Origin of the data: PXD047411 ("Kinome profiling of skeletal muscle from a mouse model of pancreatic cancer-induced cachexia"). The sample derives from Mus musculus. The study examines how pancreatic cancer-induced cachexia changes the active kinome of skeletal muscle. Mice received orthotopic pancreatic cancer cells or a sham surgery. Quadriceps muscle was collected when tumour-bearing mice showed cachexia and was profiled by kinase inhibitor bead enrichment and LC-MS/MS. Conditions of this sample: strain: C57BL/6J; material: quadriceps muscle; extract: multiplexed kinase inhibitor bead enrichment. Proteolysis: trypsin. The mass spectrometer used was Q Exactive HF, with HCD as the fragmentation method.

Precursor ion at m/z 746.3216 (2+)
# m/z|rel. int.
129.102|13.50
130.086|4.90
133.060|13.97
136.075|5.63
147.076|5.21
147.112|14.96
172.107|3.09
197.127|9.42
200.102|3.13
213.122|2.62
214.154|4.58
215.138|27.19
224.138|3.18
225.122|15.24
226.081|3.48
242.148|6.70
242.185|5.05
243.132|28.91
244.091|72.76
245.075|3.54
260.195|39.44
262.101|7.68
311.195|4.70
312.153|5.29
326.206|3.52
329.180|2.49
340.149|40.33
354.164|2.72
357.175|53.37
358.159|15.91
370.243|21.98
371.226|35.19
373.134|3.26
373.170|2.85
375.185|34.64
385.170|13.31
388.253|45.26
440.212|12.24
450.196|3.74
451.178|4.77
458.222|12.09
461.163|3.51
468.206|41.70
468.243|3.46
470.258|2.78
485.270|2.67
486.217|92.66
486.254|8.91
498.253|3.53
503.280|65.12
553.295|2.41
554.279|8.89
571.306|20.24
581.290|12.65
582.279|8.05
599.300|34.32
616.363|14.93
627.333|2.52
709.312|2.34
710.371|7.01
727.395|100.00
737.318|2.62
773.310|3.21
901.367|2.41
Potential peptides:
- QAYDLQSDNM(+15.99)YK (probable, 90%)
Calculated mass: 1490.6348 Da; Explained intensity: 6%; Bond coverage: 4 of 11; Protein match: Nebulin (Neb, A0A571BF58); Residues: 2883-2894; Taxon: Mus musculus; Measured neutral mass: 1490.629 Da; Order taken from the database: Q1-A2, Y3-L5, S7-Y11
Peaks accounted for:
  129.102 y1-H2O+
  130.086 y1-NH3+
  136.075 Y immonium
  147.112 y1+
  172.107 a2+
  200.102 b2+
  461.163 b4-NH3+
  709.312 y6-CH4SO+
  737.318 parent-H2O++
  773.310 y6+
  901.367 y7+